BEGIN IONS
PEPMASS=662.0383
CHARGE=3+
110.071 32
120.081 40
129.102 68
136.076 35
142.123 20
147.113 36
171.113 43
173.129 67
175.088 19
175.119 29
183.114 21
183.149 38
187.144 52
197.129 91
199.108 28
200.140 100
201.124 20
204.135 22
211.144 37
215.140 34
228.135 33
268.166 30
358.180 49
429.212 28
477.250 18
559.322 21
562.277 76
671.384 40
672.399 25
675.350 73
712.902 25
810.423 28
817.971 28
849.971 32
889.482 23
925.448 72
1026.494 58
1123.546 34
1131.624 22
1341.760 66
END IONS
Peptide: ITAPLM[Oxidation]PLGK[Carbamidomethyl]TLPC[Carbamidomethyl]GLTK
ID confidence: speculative, 35%
Also possible: ITAP[Oxidation]LMPLGK[Carbamidomethyl]TLPC[Carbamidomethyl]GLTK (speculative, 5%)
Measured neutral mass: 1983.093 Da
Ions assigned (best match): b2-H2O at 197.129; y6 at 675.350; y1-H2O at 129.102; y12 at 1341.760; a2 at 187.144; int(PLM[Oxidation]) at 358.180; y12++ at 671.384; y1 at 147.113; b2 at 215.140; y15++ at 849.971; b3-H2O at 268.166; y15-CH4SO++ at 817.971; y8 at 889.482; y10 at 1131.624; y4-NH3++ at 201.124

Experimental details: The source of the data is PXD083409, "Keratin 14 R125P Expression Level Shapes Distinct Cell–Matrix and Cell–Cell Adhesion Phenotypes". Sample origin: Homo sapiens. Sample details: material: integrin adhesion complexes from keratinocytes; time: 72 h culture; extract: DTBP-crosslinked integrin adhesion complex isolation, in-gel trypsin digestion. Enzymatic digestion was performed using trypsin. The peptides were measured on Q Exactive HF.